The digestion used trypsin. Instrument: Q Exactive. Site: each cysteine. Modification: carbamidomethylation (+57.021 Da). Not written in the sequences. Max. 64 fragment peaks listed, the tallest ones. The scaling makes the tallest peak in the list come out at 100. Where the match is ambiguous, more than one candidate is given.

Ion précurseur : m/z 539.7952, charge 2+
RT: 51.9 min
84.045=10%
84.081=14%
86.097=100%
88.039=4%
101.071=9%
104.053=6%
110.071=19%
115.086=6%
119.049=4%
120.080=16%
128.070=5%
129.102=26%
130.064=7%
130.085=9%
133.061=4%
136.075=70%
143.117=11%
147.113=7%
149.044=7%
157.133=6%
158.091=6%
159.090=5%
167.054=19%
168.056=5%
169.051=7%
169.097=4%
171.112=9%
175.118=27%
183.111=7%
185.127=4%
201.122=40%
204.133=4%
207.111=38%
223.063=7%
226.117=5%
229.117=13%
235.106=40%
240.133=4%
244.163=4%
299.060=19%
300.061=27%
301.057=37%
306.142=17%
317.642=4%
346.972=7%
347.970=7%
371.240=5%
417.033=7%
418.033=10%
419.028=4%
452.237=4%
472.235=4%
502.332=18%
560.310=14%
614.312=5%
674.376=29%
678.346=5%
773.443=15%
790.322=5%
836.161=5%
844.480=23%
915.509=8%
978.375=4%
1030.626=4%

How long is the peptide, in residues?
10 residues long.

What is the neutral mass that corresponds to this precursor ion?
Neutral mass = 2 × (m/z − 1.00728) = 1077.576 Da.

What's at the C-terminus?
It is arginine (R).

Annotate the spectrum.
{"y1 +R": 175.12, "y4 +LTL": 502.33, "y6 +GD": 674.38, "y7 +V": 773.44, "y8 +A": 844.48, "y9 +A": 915.51, "b2 +YA": 235.11, "b3 +A": 306.14, "y1-NH3": 158.09, "y3-H2O": 371.24, "a2": 207.11, "int(AV-CO)": 143.12, "int(AV)": 171.11, "int(DL-CO)": 201.12, "int(DL)": 229.12, "Imm-L/I": 86.10, "Imm-D": 88.04, "Imm-Y": 136.08}

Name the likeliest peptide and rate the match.
YAAVGDLTLR
Confidence: 99%

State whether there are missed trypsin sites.
Zero.